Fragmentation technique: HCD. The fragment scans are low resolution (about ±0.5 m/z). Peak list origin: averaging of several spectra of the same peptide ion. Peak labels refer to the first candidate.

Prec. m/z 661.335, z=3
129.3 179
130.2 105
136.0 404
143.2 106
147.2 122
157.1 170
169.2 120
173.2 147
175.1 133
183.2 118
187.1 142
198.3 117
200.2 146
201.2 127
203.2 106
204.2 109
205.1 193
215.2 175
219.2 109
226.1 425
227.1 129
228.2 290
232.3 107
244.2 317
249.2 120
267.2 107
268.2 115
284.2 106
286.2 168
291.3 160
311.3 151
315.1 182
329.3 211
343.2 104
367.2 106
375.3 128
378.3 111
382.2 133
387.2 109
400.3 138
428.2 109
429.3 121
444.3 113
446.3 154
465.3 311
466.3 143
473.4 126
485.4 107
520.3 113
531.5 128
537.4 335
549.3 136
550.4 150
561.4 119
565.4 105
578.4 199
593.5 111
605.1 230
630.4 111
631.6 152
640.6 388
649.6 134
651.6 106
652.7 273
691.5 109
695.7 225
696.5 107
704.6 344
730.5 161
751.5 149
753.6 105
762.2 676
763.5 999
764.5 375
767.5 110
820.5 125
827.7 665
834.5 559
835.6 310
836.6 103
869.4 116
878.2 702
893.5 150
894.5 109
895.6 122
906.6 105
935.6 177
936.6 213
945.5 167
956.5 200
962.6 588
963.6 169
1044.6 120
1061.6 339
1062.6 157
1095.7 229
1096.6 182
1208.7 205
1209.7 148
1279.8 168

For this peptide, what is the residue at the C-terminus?
K = lysine.

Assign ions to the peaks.
ion	m/z
y1	147.2
a3	200.2
y2-H2O	226.1
b3	228.2
y2	244.2
b4-H2O	311.3
b4	329.3
y6^2 or y3-H2O	382.2
y3	400.3
y4-NH3	520.3
y9^2	531.5
y4	537.4
y10^2	605.1
y11^2	640.6
y12^2	704.6
y13^2	762.2
y6	763.5
y6 M+1	764.5
y14^2	827.7
y7	834.5
y7 M+1	835.6
y15^2	878.2
y8	962.6
y8 M+1	963.6
y9	1061.6
y9 M+1	1062.6
y10	1208.7
y10 M+1	1209.7
y11	1279.8

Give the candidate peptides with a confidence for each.
GGLTMDQAFVQAPEHRPK 99%